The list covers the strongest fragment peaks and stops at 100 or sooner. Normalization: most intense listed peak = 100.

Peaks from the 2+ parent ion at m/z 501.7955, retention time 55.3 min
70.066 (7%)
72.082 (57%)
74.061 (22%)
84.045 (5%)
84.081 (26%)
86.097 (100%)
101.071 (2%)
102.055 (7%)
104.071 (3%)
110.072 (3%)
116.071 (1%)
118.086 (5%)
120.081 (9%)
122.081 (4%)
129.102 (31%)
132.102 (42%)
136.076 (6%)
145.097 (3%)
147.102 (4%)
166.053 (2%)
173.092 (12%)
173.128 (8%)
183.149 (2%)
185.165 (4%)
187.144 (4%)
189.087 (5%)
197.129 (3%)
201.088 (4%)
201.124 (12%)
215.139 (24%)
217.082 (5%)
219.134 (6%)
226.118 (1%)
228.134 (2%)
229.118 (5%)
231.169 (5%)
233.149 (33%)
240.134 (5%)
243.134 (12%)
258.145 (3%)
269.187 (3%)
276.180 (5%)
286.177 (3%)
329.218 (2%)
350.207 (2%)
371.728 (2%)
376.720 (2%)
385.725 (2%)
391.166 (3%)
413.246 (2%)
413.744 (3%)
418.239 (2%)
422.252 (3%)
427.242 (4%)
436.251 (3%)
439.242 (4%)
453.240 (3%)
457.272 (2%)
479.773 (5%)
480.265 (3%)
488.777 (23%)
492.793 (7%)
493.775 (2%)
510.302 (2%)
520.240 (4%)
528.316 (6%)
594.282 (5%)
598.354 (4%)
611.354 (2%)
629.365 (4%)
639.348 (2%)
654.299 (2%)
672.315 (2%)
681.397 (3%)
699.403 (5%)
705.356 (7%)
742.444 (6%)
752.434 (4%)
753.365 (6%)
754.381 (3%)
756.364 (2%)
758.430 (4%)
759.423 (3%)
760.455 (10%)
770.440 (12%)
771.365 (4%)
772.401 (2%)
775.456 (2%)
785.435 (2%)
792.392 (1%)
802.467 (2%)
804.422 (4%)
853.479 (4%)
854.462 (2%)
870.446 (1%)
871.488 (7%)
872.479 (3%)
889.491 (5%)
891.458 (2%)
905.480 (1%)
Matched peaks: 132.102 y1; 233.149 y2; 760.455 y7; 889.491 y8; 243.134 b2; 598.354 b5; 699.403 b6; 350.207 b6^2; 770.440 b7; 385.725 b7^2; 871.488 b8; 436.251 b8^2; 286.177 y3-18; 742.444 y7-18; 371.728 y7-18^2; 872.479 y8-17; 681.397 b6-18; 752.434 b7-18; 376.720 b7-18^2; 853.479 b8-18; 854.462 b8-17; 427.242 b8-18^2; 215.139 a2; 492.793 p-18^2; 145.097 int. TA-28; 173.092 int. TA; 228.134 int. NL; 240.134 int. EK-18; 258.145 int. EK; 74.061 immonium T; 84.045 immonium E-18; 84.081 immonium K-17; 86.097 immonium L/I; 102.055 immonium E
Rank 1: LEKNLTATL, probability 98%
PTMs: none
Calculated mass: 1001.5757 Da
Precursor error: +0.7 ppm
Bonds covered: 6 of 8
Protein match: HAUS augmin-like complex subunit 1 (HAUS1, Q96CS2)
Protein positions: 143-151
Observed mass: 1001.576 Da

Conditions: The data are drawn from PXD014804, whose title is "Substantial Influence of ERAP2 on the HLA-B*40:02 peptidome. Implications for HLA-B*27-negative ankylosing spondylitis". The sample derives from Homo sapiens. Note that the peptides were measured with no protease digestion. Tandem mass spectra were obtained on Q Exactive by means of HCD fragmentation.